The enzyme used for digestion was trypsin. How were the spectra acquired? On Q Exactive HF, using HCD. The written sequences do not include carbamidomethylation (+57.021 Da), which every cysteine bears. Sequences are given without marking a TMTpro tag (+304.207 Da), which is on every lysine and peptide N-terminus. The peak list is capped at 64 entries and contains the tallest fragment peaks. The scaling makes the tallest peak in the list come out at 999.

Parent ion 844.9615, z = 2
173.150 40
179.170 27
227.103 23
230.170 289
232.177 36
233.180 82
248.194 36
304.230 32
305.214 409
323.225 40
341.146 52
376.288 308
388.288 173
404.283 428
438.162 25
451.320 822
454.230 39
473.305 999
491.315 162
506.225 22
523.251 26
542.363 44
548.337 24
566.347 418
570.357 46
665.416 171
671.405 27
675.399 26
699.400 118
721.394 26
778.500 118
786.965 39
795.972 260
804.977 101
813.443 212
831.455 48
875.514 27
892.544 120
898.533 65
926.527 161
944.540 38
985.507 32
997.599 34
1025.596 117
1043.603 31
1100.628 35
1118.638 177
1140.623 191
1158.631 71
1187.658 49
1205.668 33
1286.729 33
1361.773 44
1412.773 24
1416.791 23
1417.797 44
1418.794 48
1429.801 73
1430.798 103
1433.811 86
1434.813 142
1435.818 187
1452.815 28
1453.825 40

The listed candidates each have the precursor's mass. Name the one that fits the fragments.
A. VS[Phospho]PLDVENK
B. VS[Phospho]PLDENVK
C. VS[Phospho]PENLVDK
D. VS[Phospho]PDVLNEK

Option C. Matches among the b and y ions: 3 for A, 3 for B, 7 for C and 3 for D.

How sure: 0.99
Peak annotations:
| m/z | ion |
|---|---|
| 473.305 | b2-H3PO4 |
| 451.320 | y1 |
| 404.283 | b1 |
| 566.347 | y2 |
| 305.214 | cleaved tag |
| 376.288 | a1 |
| 795.972 | p-H3PO4++ |
| 813.443 | b5-H3PO4 |
| 1140.623 | b8-H3PO4 |
| 1118.638 | y7 |
| 665.416 | y3 |
| 926.527 | b6-H3PO4 |
| 892.544 | y5 |
| 778.500 | y4 |
| 699.400 | b4-H3PO4 |
| 1025.596 | b7-H3PO4 |
| 341.146 | internal-PEN |
| 1187.658 | y8-H3PO4 |
| 570.357 | b3-H3PO4 |
| 454.230 | internal-PENL |
| 1100.628 | y7-H2O |
| 875.514 | y5-NH3 |
| 548.337 | y2-H2O |
| 227.103 | internal-PE |